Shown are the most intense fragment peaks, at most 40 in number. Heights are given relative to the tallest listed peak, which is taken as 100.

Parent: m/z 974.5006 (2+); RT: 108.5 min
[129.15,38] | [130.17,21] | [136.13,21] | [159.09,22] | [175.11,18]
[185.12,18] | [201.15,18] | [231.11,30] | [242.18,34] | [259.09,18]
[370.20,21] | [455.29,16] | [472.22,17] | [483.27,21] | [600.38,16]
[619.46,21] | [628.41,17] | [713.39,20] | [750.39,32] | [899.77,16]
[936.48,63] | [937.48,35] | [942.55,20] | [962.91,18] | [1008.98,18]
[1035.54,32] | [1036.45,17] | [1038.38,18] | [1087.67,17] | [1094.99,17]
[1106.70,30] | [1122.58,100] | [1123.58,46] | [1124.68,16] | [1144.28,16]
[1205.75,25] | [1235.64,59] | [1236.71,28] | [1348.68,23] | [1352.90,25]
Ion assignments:
y(1) +R 175.11
y(5) 619.46
y(6) +M 750.39
y(7) +W 936.48
y(8) +V 1035.54
y(9) +S 1122.58
y(10) +L 1235.64
y(11) +L 1348.68
b(2) +TE 231.11
b(4) +LQ 472.22
b(5) +Q 600.38
b(6) +L 713.39
b(4)-NH3 455.29
imm W 159.09
y(7) iso1 937.48
y(8) iso1 1036.45
y(9) iso1 1123.58
y(10) iso1 1236.71
Ranked matches:
1. TELQQLLSVWMQTQSR, 0.99
PTMs: none
Calculated monoisotopic mass: 1946.9884 Da
Precursor error: -0.9 ppm
Matched intensity: 56%
Bonds covered: 10 of 15
Residues whose order the peaks leave open: T1-E2, L3-Q4, Q12-S15

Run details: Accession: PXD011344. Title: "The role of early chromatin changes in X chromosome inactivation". The sample originates from Mus musculus. Recorded for this sample: strain: TX1072 female embryonic stem cell line or derived clone; material: embryonic stem cell nuclear extract; extract: anti-FLAG immunoprecipitation, on-bead digest. Proteins were digested with trypsin. Precursors were fragmented using HCD; instrument: Orbitrap Fusion. Expect fragment mass errors of up to 0.5 m/z.